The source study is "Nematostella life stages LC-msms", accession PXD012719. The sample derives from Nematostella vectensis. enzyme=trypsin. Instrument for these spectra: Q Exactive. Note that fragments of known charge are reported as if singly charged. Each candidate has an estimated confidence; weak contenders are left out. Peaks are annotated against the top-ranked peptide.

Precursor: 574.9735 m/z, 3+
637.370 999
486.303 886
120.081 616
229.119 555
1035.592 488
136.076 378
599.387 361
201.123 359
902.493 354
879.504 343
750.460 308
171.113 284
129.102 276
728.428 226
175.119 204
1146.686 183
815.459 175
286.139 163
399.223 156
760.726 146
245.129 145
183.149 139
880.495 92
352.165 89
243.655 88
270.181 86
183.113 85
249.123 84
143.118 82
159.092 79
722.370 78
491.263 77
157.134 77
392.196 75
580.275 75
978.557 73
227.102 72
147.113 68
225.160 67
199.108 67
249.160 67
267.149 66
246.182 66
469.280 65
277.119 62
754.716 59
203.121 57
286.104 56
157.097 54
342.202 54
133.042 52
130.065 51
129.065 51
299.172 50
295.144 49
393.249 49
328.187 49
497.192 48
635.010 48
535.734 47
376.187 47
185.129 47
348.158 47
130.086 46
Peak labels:
y4: 486.303
imm(F): 120.081
b2: 229.119
y5: 599.387
a2: 201.123
y8: 902.493
y6: 728.428
y1: 175.119
y7: 815.459
FFG internal: 352.165
y4(2+): 243.655
b5: 580.275
y4-NH3: 469.280
GIQ internal: 299.172
b3: 376.187
Candidates, best first:
#1 VEFFGIQSSELPTIR, 0.99
Mods: none
Precursor error: -0.1 ppm
Share of listed intensity explained: 40%
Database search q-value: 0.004
Protein match: Protein disulfide-isomerase (NEMVEDRAFT_v1g118540, A7SHH5)
Species: Nematostella vectensis
Cleavage: one end was not made by the enzyme